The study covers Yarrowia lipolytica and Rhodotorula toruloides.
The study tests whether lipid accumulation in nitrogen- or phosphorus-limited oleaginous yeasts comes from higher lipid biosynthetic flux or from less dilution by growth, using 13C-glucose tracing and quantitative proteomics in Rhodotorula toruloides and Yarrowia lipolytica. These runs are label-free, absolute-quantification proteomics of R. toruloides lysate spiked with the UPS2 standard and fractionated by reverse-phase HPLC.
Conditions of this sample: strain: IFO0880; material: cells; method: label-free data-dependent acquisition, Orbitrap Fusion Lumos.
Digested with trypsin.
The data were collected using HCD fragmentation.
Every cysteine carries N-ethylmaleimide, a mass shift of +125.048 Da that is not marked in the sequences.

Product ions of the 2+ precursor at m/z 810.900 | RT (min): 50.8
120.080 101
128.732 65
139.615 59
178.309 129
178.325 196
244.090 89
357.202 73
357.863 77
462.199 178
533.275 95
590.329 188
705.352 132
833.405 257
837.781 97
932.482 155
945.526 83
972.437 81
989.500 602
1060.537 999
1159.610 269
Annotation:
m/z 590.329: y6
m/z 705.352: y7 +D
m/z 833.405: y8 +Q
m/z 932.482: y9 +V
m/z 989.500: y10 +G
m/z 1060.537: y11 +A
m/z 1159.610: y12 +V
m/z 462.199: b4
m/z 120.080: imm. F
Top hit: FANEVAGVQDLGTSGR
Estimated confidence: probable
Mods: none
Formula: C68H109N21O25
Monoisotopic mass: 1619.7903 Da
Intensity explained: 73%
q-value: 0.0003
Residues whose order the peaks leave open: F1-E4, L11-R16